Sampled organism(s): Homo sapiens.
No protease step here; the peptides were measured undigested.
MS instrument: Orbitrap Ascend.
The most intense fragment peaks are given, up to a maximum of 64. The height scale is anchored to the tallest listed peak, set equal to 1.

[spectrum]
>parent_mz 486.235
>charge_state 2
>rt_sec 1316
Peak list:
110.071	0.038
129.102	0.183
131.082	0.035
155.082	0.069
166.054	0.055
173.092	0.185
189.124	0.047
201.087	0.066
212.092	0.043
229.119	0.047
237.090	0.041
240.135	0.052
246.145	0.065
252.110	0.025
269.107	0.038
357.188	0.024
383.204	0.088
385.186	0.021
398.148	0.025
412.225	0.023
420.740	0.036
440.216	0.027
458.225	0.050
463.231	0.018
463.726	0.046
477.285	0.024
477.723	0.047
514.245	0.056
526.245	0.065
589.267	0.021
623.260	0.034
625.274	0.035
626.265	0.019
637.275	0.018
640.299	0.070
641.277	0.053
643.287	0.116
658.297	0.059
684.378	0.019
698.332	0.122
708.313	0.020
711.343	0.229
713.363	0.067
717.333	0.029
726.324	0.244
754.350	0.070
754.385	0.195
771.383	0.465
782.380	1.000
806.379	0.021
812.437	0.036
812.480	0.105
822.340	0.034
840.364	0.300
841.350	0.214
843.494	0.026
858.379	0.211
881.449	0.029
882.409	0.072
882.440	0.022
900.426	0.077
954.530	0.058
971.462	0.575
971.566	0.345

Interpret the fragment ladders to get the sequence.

Precursor m/z 486.235 at 2+ works out to 970.455 Da neutral mass.

Beginning at water plus a proton (19.018), read the y ions from the C-terminus:
y2 246.145: +227.127 = tentatively A + R, or L/I + N, or Q + V, order unknown
y3 383.204: +137.059 = H
y4 514.245: +131.041 = M
y5 643.287: +129.042 = E
y6 771.383: +128.096 = K
y7 900.426: +129.043 = E
Mass difference, last y ion to MH+: 71.04 = A

b ions: N-terminus first, starting mass one proton (1.007):
b2 201.087: +200.080 = tentatively A + E, or C + P, order unknown
b4 458.225: +257.138 = tentatively E + K, or R + T, order unknown
b5 589.267: +131.042 = M
b6 726.324: +137.057 = H
b7 840.364: +114.040 = N
Gap from the last b ion to MH+ - H2O: 113.09 = L/I

Answer: the peptide is AEKEMHNL, with calculated mass 970.454 Da. Caveat: nothing in these steps tells L from I.

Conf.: 99%
Assignments:
* 110.07 = Imm-H
* 173.09 = a2
* 201.09 = b2
* 229.12 = y2-NH3
* 246.15 = y2
* 383.20 = y3
* 398.15 = int. EMH
* 440.22 = b4-H2O
* 458.23 = b4
* 477.72 = prec-NH3(2+)
* 514.25 = y4
* 526.25 = int. KEMH
* 589.27 = b5
* 625.27 = y5-H2O
* 626.27 = y5-NH3
* 643.29 = y5
* 698.33 = a6
* 708.31 = b6-H2O
* 726.32 = b6
* 754.35 = y6-NH3
* 771.38 = y6
* 840.36 = b7
* 882.41 = y7-H2O
* 900.43 = y7
* 971.46 = prec